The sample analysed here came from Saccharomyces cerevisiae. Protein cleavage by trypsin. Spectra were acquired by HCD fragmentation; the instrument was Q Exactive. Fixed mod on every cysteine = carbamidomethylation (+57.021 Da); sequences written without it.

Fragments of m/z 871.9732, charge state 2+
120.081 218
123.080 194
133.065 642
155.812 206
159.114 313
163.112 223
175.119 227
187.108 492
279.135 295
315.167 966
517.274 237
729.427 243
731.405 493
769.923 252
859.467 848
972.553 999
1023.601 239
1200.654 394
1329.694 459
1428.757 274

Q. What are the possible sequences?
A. SVQVEDIIQTINEVR
How sure: 99%
Alternatives: n/a

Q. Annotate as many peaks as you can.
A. 159.114: a2, 175.119: y1, 187.108: b2, 315.167: b3, 517.274: y4, 731.405: y6, 769.923: y13-18^2, 859.467: y7, 972.553: y8, 1200.654: y10, 1329.694: y11, 1428.757: y12

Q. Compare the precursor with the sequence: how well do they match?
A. From the calculated m/z, 871.9678, an error of +6.2 ppm follows.

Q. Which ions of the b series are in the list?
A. b2 and b3.

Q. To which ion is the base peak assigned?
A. The identity of the m/z 972.553 peak is y8: the last 8 residues (IQTINEVR), charge 1+.

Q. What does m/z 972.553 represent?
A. m/z 972.553 corresponds to y8, i.e. the last 8 residues (IQTINEVR), charge 1+.